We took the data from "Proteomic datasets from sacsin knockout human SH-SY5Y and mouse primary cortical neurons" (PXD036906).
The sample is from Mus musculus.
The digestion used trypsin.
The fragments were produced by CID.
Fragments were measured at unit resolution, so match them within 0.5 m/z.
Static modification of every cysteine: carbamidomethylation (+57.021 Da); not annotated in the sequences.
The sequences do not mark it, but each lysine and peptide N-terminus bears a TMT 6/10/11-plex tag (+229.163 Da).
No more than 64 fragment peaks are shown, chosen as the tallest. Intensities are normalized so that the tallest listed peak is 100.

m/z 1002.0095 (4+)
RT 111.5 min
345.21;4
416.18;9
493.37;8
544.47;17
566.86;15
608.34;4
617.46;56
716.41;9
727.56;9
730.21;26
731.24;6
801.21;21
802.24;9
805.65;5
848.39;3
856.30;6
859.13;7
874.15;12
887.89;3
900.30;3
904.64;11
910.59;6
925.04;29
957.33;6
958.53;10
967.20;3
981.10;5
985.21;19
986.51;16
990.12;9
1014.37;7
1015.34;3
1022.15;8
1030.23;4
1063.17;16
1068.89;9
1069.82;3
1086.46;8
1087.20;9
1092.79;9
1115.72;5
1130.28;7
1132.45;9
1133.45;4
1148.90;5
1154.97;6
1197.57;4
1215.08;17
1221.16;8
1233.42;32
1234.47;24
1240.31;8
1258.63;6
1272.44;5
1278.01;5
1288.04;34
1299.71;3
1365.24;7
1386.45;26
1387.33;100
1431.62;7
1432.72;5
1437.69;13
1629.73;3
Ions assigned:
m/z 345.21: y3 +GLR
m/z 730.21: y6 +WQA
m/z 801.21: y7 +A
m/z 900.30: y8 +V
m/z 957.33: y9 +G
m/z 1258.63: y12 +DEG
m/z 925.04: y17(2+)
m/z 1288.04: y24(2+)
m/z 1386.45: y26(2+) +PT
m/z 1437.69: y27(2+) +T
m/z 856.30: b6
m/z 985.21: b7 +E
m/z 493.37: b7(2+)
m/z 1132.45: b8 +F
m/z 566.86: b8(2+)
m/z 1233.42: b9 +T
m/z 617.46: b9(2+)
m/z 716.41: b11(2+) +PT
m/z 1365.24: b23-18(2+)
m/z 416.18: y4 or b2
m/z 731.24: y6 iso1
m/z 802.24: y7 iso1
m/z 1133.45: b8 iso1
m/z 1234.47: b9 iso1
Peptide candidates:
* ADTPIEEFTPTPAFPALQYLESVDEGGVAWQAGLR 99%
Modifications: only the fixed ones | Formula: C180[13C]4H275N42[15N]O57 | Mass error: +1.1 ppm | Intensity explained: 50% | Bond coverage: 12 of 34 | Organism: Mus musculus | Observed mass: 4004.009 Da | Order taken from the database: A1-E6, P10-T11, P12-Q18, Y19-V23, D24-G26, W30-A32, G33-R35